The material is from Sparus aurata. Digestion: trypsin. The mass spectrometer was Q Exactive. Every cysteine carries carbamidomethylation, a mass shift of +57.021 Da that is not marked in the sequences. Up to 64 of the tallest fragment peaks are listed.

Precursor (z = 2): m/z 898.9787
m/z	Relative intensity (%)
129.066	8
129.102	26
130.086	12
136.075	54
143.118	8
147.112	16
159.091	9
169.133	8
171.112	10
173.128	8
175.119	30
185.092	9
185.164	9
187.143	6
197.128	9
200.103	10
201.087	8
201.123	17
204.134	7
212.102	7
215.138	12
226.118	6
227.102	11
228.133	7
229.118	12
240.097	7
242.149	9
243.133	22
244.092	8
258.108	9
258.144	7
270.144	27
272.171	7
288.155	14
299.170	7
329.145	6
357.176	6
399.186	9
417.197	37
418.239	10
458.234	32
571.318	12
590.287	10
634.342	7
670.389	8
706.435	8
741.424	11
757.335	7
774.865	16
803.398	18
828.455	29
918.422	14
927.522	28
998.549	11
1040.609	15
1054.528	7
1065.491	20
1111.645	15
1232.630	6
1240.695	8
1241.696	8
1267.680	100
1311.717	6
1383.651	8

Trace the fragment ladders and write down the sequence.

Precursor m/z 898.9787 at 2+ works out to 1795.943 Da neutral mass.

The y series is read from the C-terminus and starts from water plus a proton (19.018):
y1 175.119: +156.101 = R
y? 458.234: +283.115 = possibly P + W (order not shown)
y? 571.318: +113.084 = L/I
y? 670.389: +99.071 = V
y? 741.424: +71.035 = A
y? 828.455: +87.031 = S
y? 927.522: +99.067 = V
y? 1040.609: +113.087 = L/I
y? 1111.645: +71.036 = A
y? 1240.695: +129.050 = E
y? 1311.717: +71.022 = A
Remaining mass between the last y ion and MH+: 485.23 = residues left unassigned

b ladder as read from the N-terminus, with a proton (1.007) as the base:
b2 229.118: +228.111 = possibly D + L/I, or E + V, or M + P (order not shown)
b3 357.176: +128.058 = Q
b? 757.335: +400.159 = residues left unassigned

Across the two ladders, b 357.176 to the complement of y 1311.717: 129.06 = E

Reading, N- to C-terminus: (228.111 Da)QEAEALVSAVL(283.115 Da)R (unresolved stretches are given as masses). Mass does not tell L from I, so L stands for either.

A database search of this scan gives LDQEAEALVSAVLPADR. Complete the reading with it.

228.111 = LD (calculated 228.111)
283.115 = PAD (calculated 283.117)
Calculated mass 1795.932 Da; observed 1795.943 Da.

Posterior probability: 90%
Matched peaks: 458.23 y4, 175.12 y1, 828.46 y8, 927.52 y9, 201.12 a2, 1040.61 y10, 1111.65 y11, 229.12 b2, 571.32 y5, 741.42 y7, 1241.70 y12 13C, 670.39 y6, 1240.70 y12, 757.34 b7, 258.14 internal VSA, 329.15 internal QEA, 1311.72 y13, 357.18 b3
Looks chimeric with: AQALDRDGNLVDDFVFDGGVGDVGSR (3+, m/z 898.76): 200.10 b2, 418.24 y4, 590.29 y6, 803.40 y9, 918.42 y10, 1054.53 b10, 1065.49 y11, 1383.65 b13